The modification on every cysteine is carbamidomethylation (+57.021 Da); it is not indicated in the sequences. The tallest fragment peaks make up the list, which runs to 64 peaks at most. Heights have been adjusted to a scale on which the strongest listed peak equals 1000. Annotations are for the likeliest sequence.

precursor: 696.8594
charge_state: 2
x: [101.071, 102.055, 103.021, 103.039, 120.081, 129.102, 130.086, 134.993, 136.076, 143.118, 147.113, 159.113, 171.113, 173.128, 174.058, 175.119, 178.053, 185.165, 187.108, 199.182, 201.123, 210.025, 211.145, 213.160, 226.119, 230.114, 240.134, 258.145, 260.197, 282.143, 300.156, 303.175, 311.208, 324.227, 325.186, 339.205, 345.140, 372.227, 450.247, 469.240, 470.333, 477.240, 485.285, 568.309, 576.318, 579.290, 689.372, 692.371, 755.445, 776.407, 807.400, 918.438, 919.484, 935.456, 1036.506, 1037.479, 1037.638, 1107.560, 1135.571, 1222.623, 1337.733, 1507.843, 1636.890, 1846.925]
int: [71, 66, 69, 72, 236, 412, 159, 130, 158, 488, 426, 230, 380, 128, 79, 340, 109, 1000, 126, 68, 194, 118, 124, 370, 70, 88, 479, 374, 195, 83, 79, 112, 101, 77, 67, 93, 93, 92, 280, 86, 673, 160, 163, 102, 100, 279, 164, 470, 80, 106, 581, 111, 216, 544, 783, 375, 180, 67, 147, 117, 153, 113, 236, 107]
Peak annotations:
175.119 → y1 +R
303.175 → y2 +Q
450.247 → y3 +F
579.290 → y4 +E
692.371 → y5 +L
807.400 → y6 +D
935.456 → y7 +Q
1036.506 → y8 +T
1135.571 → y9 +V
1222.623 → y10 +S
171.113 → b2 +GL
258.145 → b3 +S
918.438 → y7-NH3
240.134 → b3-H2O
339.205 → b4-H2O
568.309 → b6-H2O
143.118 → a2
159.113 → internal SV-CO
173.128 → internal LS-CO
187.108 → internal SV
201.123 → internal LS
230.114 → internal TQ
345.140 → internal TQD
101.071 → imm Q
102.055 → imm E
120.081 → imm F
Proposed peptide: GLSVTQDLEFQR
Assignment confidence: 0.99
Modified residues: none; Elemental formula: C60H97N17O21; Calculated mass: 1391.7045 Da; Mass error: -0.2 ppm; Precursor neutral mass: 1391.704 Da; Stretches of unproven order: G1-L2

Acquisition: The study's record names Chlamydomonas reinhardtii and Saccharomyces cerevisiae. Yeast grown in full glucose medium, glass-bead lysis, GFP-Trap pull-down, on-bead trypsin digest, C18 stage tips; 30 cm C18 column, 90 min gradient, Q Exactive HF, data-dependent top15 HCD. Sample conditions: material: cell lysate; medium: full medium with 2% glucose; extract: GFP-Trap co-immunoprecipitation, on-bead tryptic digest. Digest: trypsin. MS/MS acquired on Q Exactive HF. Note that fragments of known charge are reported as if singly charged.